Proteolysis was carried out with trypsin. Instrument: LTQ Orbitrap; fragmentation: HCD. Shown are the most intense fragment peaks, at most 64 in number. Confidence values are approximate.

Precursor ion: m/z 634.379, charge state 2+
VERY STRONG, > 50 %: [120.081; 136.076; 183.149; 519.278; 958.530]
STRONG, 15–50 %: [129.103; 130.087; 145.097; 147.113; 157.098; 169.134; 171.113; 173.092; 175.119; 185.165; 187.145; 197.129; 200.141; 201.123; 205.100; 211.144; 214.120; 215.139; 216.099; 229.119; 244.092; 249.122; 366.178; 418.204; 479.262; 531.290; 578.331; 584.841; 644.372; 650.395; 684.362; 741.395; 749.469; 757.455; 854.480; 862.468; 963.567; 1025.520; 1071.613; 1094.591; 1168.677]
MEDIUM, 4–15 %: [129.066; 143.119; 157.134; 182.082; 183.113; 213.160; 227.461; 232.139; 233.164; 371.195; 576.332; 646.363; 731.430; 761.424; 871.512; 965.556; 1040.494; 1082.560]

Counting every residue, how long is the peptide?
Residues: 12.

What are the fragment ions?
169.13 is a2; 175.12 is y1; 197.13 is b2; 232.14 is y2; 244.09 is internal-GEG; 418.20 is y4; 531.29 is y5; 576.33 is y11-17(2+); 584.84 is y11(2+); 644.37 is y6; 757.46 is y7; 854.48 is y8-17; 1071.61 is y10; 1168.68 is y11

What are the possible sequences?
VPVTNILLGEGR
Conf.: 90%
Other candidates: none found

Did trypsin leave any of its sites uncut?
The peptide contains none.

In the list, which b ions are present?
b2.

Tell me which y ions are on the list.
y1, y2, y4, y5, y6, y7, y10 and y11.